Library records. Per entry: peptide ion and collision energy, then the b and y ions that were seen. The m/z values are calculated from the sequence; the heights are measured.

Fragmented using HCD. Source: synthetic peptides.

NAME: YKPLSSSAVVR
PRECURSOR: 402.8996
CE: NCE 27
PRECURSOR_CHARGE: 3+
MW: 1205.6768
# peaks
1. 175.119: 188 "y1"
2. 187.132: 79 "y3++"
3. 222.650: 38 "y4++"
4. 266.166: 59 "y5++"
5. 274.187: 511 "y2"
6. 292.166: 123 "b2"
7. 295.171: 25 "b5++"
8. 309.682: 34 "y6++"
9. 338.687: 13 "b6++"
10. 373.256: 999 "y3"
11. 382.203: 11 "b7++"
12. 417.721: 5 "b8++"
13. 444.293: 879 "y4"
14. 458.267: 90 "y9++"
15. 502.302: 34 "b4"
16. 522.314: 98 "y10++"
17. 531.325: 637 "y5"
18. 589.334: 63 "b5"
19. 618.357: 274 "y6"
20. 676.366: 50 "b6"
21. 705.389: 180 "y7"
22. 763.398: 43 "b7"
23. 818.473: 38 "y8"
24. 834.436: 44 "b8"
25. 915.526: 16 "y9"

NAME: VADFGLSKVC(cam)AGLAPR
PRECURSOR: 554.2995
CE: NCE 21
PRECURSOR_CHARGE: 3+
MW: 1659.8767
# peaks
1. 171.113: 284 "b2"
2. 175.119: 3 "y1"
3. 228.650: 4 "y4++"
4. 257.161: 5 "y5++"
5. 272.172: 20 "y2"
6. 286.140: 231 "b3"
7. 292.679: 10 "y6++"
8. 343.209: 50 "y3"
9. 372.695: 43 "y7++"
10. 409.724: 14 "b8++"
11. 422.229: 14 "y8++"
12. 433.208: 71 "b4"
13. 456.293: 21 "y4"
14. 459.258: 31 "b9++"
15. 486.276: 50 "y9++"
16. 490.230: 36 "b5"
17. 513.314: 100 "y5"
18. 529.792: 251 "y10++"
19. 539.273: 32 "b10++"
20. 574.792: 27 "b11++"
21. 584.352: 75 "y6"
22. 586.334: 156 "y11++"
23. 603.303: 65 "b12++"
24. 603.314: 65 "b6"
25. 614.845: 805 "y12++"
26. 659.845: 12 "b13++"
27. 688.379: 369 "y13++"
28. 690.346: 11 "b7"
29. 695.363: 4 "b14++"
30. 744.382: 49 "y7"
31. 745.893: 999 "y14++"
32. 781.411: 279 "y15++"
33. 818.441: 17 "b8"
34. 843.451: 17 "y8"
35. 917.509: 16 "b9"
36. 971.545: 2 "y9"
37. 1058.578: 3 "y10"
38. 1077.540: 3 "b10"
39. 1148.577: 2 "b11"
40. 1205.598: 3 "b12"

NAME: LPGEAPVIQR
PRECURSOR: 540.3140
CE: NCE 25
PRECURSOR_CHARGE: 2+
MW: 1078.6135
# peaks
1. 175.119: 12 "y1"
2. 211.144: 55 "b2"
3. 268.166: 11 "b3"
4. 303.178: 11 "y2"
5. 306.695: 14 "y5++"
6. 342.214: 7 "y6++"
7. 397.208: 45 "b4"
8. 406.735: 1 "y7++"
9. 416.262: 10 "y3"
10. 435.246: 3 "y8++"
11. 468.245: 61 "b5"
12. 483.772: 999 "y9++"
13. 515.330: 5 "y4"
14. 565.298: 1 "b6"
15. 612.383: 195 "y5"
16. 664.366: 6 "b7"
17. 683.420: 88 "y6"
18. 777.451: 4 "b8"
19. 812.462: 21 "y7"
20. 869.484: 155 "y8"
21. 905.509: 3 "b9"
22. 966.537: 31 "y9"

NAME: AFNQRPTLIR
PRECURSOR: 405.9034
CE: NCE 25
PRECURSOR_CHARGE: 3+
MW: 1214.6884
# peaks
1. 175.119: 21 "y1"
2. 219.113: 51 "b2"
3. 288.203: 7 "y2"
4. 300.197: 10 "y5++"
5. 309.161: 6 "b5++"
6. 333.156: 4 "b3"
7. 378.248: 23 "y6++"
8. 401.287: 6 "y3"
9. 442.277: 97 "y7++"
10. 499.299: 999 "y8++"
11. 502.335: 6 "y4"
12. 572.833: 212 "y9++"
13. 599.388: 36 "y5"
14. 617.315: 3 "b5"

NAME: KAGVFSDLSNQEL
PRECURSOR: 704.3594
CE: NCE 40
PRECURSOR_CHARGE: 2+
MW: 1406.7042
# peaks
1. 132.102: 589 "y1"
2. 200.139: 130 "b2"
3. 257.161: 113 "b3"
4. 353.182: 79 "b7++"
5. 356.229: 455 "b4"
6. 389.203: 28 "y3"
7. 453.240: 58 "b9++"
8. 503.298: 264 "b5"
9. 510.261: 74 "b10++"
10. 574.291: 32 "b11++"
11. 590.330: 149 "b6"
12. 705.357: 999 "b7"
13. 818.441: 357 "b8"
14. 905.473: 228 "b9"
15. 1019.516: 124 "b10"
16. 1147.574: 30 "b11"

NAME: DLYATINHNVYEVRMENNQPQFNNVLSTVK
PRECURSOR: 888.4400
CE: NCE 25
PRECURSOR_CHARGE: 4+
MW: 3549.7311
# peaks
1. 147.113: 123 "y1"
2. 229.118: 276 "b2"
3. 246.181: 86 "y2"
4. 347.229: 62 "y3"
5. 392.182: 218 "b3"
6. 434.261: 240 "y4"
7. 463.219: 72 "b4"
8. 547.345: 324 "y5"
9. 564.266: 73 "b5"
10. 571.285: 61 "b10++"
11. 623.843: 969 "y11++"
12. 646.413: 97 "y6"
13. 726.341: 127 "b18+++"
14. 760.456: 169 "y7"
15. 769.027: 114 "b19+++"
16. 791.393: 67 "b7"
17. 844.923: 123 "b14++"
18. 866.437: 110 "y15++"
19. 874.499: 390 "y8"
20. 910.443: 82 "b15++"
21. 974.965: 370 "b16++"
22. 1021.568: 658 "y9"
23. 1031.986: 250 "b17++"
24. 1042.495: 109 "b9"
25. 1053.859: 78 "y27+++"
26. 1089.008: 493 "b18++"
27. 1102.526: 152 "b28+++"
28. 1108.214: 70 "y28+++"
29. 1141.564: 148 "b10"
30. 1149.626: 131 "y10"
31. 1153.037: 999 "b19++"
32. 1205.595: 59 "y20++"
33. 1246.679: 709 "y11"
34. 1265.593: 132 "b21++"
35. 1304.627: 75 "b11"

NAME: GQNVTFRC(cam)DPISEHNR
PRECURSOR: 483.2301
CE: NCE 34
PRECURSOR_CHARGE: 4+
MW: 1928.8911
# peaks
1. 175.119: 101 "y1"
2. 186.087: 239 "b2"
3. 213.614: 78 "y3++"
4. 278.135: 9 "y4++"
5. 289.162: 81 "y2"
6. 300.130: 41 "b3"
7. 321.651: 96 "y5++"
8. 378.193: 16 "y6++"
9. 399.199: 14 "b4"
10. 426.221: 255 "y3"
11. 426.720: 209 "y7++"
12. 477.558: 23 "y11+++"
13. 484.233: 22 "y8++"
14. 511.241: 68 "y12+++"
15. 544.263: 21 "y13+++"
16. 547.919: 11 "b14+++"
17. 555.263: 138 "y4"
18. 582.278: 15 "y14+++"
19. 642.295: 999 "y5"
20. 642.299: 999 "y10++"
21. 715.833: 100 "y11++"
22. 755.379: 104 "y6"
23. 766.357: 420 "y12++"
24. 815.891: 22 "y13++"
25. 821.376: 52 "b14++"
26. 852.432: 189 "y7"
27. 878.397: 11 "b15++"
28. 967.459: 7 "y8"
29. 1127.490: 8 "y9"

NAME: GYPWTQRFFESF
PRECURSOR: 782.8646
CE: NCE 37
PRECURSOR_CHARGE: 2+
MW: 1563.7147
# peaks
1. 166.086: 422 "y1"
2. 221.092: 55 "b2"
3. 253.118: 280 "y2"
4. 318.145: 40 "b3"
5. 672.822: 24 "y10++"
6. 832.399: 118 "y6"
7. 889.432: 59 "b7"
8. 960.457: 212 "y7"
9. 1061.505: 999 "y8"
10. 1247.584: 628 "y9"
11. 1344.637: 399 "y10"

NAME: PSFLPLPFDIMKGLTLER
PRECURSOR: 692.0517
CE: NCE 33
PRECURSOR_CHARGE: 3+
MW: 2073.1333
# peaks
1. 175.119: 128 "y1"
2. 185.092: 126 "b2"
3. 304.162: 35 "y2"
4. 332.160: 320 "b3"
5. 417.246: 120 "y3"
6. 445.245: 121 "b4"
7. 518.293: 27 "y4"
8. 542.297: 32 "b5"
9. 588.326: 51 "y10++"
10. 631.377: 38 "y5"
11. 655.381: 50 "b6"
12. 661.860: 34 "y11++"
13. 688.399: 232 "y6"
14. 710.387: 999 "y12++"
15. 752.434: 13 "b7"
16. 766.929: 83 "y13++"
17. 815.455: 403 "y14++"
18. 816.494: 134 "y7"
19. 871.997: 81 "y15++"
20. 945.531: 21 "y16++"
21. 947.534: 145 "y8"
22. 989.048: 30 "y17++"
23. 1014.529: 28 "b9"
24. 1060.618: 87 "y9"
25. 1175.645: 74 "y10"
26. 1322.714: 43 "y11"
27. 1419.766: 211 "y12"
28. 1629.903: 43 "y14"

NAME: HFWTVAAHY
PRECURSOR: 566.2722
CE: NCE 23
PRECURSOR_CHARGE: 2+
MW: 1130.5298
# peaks
1. 182.081: 401 "y1"
2. 285.135: 959 "b2"
3. 319.140: 390 "y2"
4. 390.177: 80 "y3"
5. 461.214: 96 "y4"
6. 471.214: 119 "b3"
7. 475.735: 753 "b8++"
8. 497.743: 40 "y8++"
9. 560.283: 66 "y5"
10. 572.262: 30 "b4"
11. 661.330: 182 "y6"
12. 671.330: 59 "b5"
13. 742.367: 122 "b6"
14. 813.404: 529 "b7"
15. 847.410: 999 "y7"
16. 950.463: 132 "b8"
17. 994.478: 473 "y8"

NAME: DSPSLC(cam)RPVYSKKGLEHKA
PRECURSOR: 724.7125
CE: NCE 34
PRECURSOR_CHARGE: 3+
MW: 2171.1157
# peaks
1. 203.066: 458 "b2"
2. 218.150: 924 "y2"
3. 300.119: 142 "b3"
4. 355.209: 726 "y3"
5. 391.730: 149 "y7++"
6. 455.777: 127 "y8++"
7. 484.251: 160 "y4"
8. 500.235: 146 "b5"
9. 580.825: 118 "y10++"
10. 654.357: 481 "y6"
11. 782.452: 473 "y7"
12. 836.951: 401 "y14++"
13. 893.493: 401 "y15++"
14. 937.009: 999 "y16++"
15. 977.994: 279 "b17++"
16. 985.536: 997 "y17++"

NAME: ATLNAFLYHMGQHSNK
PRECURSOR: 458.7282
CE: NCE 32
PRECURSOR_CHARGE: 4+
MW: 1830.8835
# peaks
1. 131.081: 26 "y2++"
2. 147.113: 360 "y1"
3. 173.092: 639 "b2"
4. 243.127: 40 "y4++"
5. 261.156: 397 "y2"
6. 313.480: 46 "y8+++"
7. 335.667: 18 "y6++"
8. 348.188: 407 "y3"
9. 367.835: 19 "y9+++"
10. 400.219: 46 "b4"
11. 405.529: 57 "y10+++"
12. 454.552: 77 "y11+++"
13. 469.717: 999 "y8++"
14. 485.247: 270 "y4"
15. 551.248: 846 "y9++"
16. 607.790: 794 "y10++"
17. 613.305: 64 "y5"
18. 670.327: 524 "y6"
19. 681.325: 651 "y11++"
20. 716.843: 436 "y12++"
21. 773.865: 373 "y13++"
22. 801.367: 687 "y7"
23. 938.426: 473 "y8"
24. 1101.489: 267 "y9"
25. 1214.573: 88 "y10"

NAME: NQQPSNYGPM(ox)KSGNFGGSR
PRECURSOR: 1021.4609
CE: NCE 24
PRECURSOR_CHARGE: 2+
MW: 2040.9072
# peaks
1. 175.119: 30 "y1"
2. 243.109: 256 "b2"
3. 262.151: 16 "y2"
4. 371.167: 328 "b3"
5. 376.194: 65 "y4"
6. 523.262: 63 "y5"
7. 555.252: 19 "b5"
8. 669.295: 31 "b6"
9. 694.327: 79 "y7"
10. 744.338: 18 "y14++"
11. 781.359: 181 "y8"
12. 832.358: 123 "b7"
13. 836.381: 999 "y16++"
14. 889.380: 31 "b8"
15. 900.410: 268 "y17++"
16. 909.454: 46 "y9"
17. 964.439: 99 "y18++"
18. 1153.542: 94 "y11"
19. 1210.563: 233 "y12"
20. 1261.563: 37 "b11"
21. 1348.595: 29 "b12"
22. 1373.627: 68 "y13"
23. 1574.702: 33 "y15"
24. 1671.754: 201 "y16"